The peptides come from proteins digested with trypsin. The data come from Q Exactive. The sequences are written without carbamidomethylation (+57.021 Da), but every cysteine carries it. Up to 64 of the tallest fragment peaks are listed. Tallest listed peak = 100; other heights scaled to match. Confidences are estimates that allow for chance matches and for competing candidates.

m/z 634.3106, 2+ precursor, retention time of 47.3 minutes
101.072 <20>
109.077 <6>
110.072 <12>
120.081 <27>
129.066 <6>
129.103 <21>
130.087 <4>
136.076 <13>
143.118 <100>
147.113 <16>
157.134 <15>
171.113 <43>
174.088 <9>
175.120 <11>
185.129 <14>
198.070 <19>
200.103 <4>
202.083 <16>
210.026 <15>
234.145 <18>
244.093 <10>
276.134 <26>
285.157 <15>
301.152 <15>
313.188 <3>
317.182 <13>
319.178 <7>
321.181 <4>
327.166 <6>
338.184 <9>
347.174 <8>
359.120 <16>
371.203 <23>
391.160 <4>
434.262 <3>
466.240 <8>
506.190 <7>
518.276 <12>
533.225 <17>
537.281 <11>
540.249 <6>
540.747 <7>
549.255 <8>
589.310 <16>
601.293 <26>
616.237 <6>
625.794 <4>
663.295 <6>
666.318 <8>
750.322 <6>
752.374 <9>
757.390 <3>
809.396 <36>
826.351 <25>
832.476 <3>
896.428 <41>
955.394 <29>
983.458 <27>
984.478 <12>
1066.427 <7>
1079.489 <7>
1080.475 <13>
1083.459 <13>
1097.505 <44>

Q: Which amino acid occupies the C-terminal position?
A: Residue: lysine (K).

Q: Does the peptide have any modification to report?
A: No.

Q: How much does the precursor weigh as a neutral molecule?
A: 1266.607 Da, which is the difference m/z − 1.00728 multiplied by 2.

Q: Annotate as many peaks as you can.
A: 147.113 -> y1; 234.145 -> y2; 371.203 -> y3; 518.276 -> y4; 589.310 -> y5; 752.374 -> y6; 809.396 -> y7; 896.428 -> y8; 983.458 -> y9; 1097.505 -> y10; 549.255 -> y10^2+; 171.113 -> b2; 285.157 -> b3; 129.103 -> y1-H2O; 130.087 -> y1-NH3; 1079.489 -> y10-H2O; 1080.475 -> y10-NH3; 540.249 -> y10-H2O^2+; 540.747 -> y10-NH3^2+; 143.118 -> a2; 625.794 -> precursor-NH3^2+; 174.088 -> internal-NS-CO; 202.083 -> internal-NS; 301.152 -> internal-VNS; 110.072 -> immonium H; 120.081 -> immonium F; 136.076 -> immonium Y

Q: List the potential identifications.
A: AVNSSGYAFHSK
Probability: 90%
Further peaks fit a co-eluting peptide: LAQECEAQYR (2+, m/z 634.29): 175.120 -> y1; 185.129 -> b2; 313.188 -> b3; 338.184 -> y2; 466.240 -> y3; 537.281 -> y4; 666.318 -> y5; 826.351 -> y6; 955.394 -> y7; 1083.459 -> y8